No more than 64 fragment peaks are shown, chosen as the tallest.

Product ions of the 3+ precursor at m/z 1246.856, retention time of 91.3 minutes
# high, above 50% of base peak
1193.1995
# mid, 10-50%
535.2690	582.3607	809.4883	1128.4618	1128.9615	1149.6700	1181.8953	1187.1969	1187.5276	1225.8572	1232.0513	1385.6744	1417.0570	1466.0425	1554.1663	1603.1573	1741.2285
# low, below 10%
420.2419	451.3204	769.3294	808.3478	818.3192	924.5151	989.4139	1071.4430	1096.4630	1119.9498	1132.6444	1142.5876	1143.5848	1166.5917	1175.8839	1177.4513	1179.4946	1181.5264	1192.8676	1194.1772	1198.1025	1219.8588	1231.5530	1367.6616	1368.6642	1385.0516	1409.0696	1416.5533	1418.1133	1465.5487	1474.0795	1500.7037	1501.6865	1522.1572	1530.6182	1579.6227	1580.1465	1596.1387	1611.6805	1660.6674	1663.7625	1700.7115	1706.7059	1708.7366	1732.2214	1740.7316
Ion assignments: 451.32 -> y1+, 582.36 -> y2+, 809.49 -> y4+, 924.52 -> y5+, 1142.59 -> y7+, 1385.67 -> y9+, 1500.70 -> y10+, 1663.76 -> y11+, 1231.55 -> y17++, 420.24 -> b1+, 535.27 -> b2+, 818.32 -> b11++, 1177.45 -> b16++, 1465.55 -> b21++, 1367.66 -> y9-H2O+, 808.35 -> b5-H3PO4+, 1179.49 -> b8-H3PO4+, 769.33 -> b11-H3PO4++, 1700.71 -> b12-H3PO4+, 989.41 -> b14-H3PO4++, 1128.46 -> b16-H3PO4++, 1416.55 -> b21-H3PO4++, 1128.96 -> b16-H3PO4++ iso1, 1143.58 -> y7+ iso1, 1232.05 -> y17++ iso1, 1368.66 -> y9-H2O+ iso1, 1466.04 -> b21++ iso1
Candidates, best first:
1) [+304.2071]-DDM[+15.9949]GS[+79.9663]NQESRDYNYYDENSMDNIMK[+304.2071] [95%]
Modified residues: a TMTpro tag on the N-terminus, oxidation on M3, phosphorylation on S5 and a TMTpro tag on K25
Theoretical neutral mass: 3737.5454 Da
Share of listed intensity explained: 35%
From protein: Replication protein A1, large subunit (PF3D7_0409600, Q9U0J0)
Position in protein: 625-649
Organism: Plasmodium falciparum
Residues the ladder does not order: M3-E8, S9-D11, Y12-Y14, E17-N18, S19-M20, N22-I23

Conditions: The sample under study is from Plasmodium falciparum 3D7. Saponin-lysed schizonts, urea extraction, LysC/trypsin digestion, TMTpro 18-plex labelling, SMOAC (TiO2 and Fe-NTA) phosphopeptide enrichment, high-pH reversed-phase fractionation; nanoLC on 50 cm EASY-Spray column, Orbitrap DDA with HCD MS2 and SPS MS3. The sample: strain: 3D7; material: schizonts; treatment: compound 2 for 2 h then washout for 15 min; extract: phosphopeptides (SMOAC TiO2 and Fe-NTA), high pH reversed-phase fraction; tmt mix: PKG-GFP control, pkg T695A and pkg T695E lines (rapamycin treated), 3 biological x 2 technical replicates; fraction: 4. Enzyme used for proteolysis: trypsin. Measured on Orbitrap Eclipse (CID).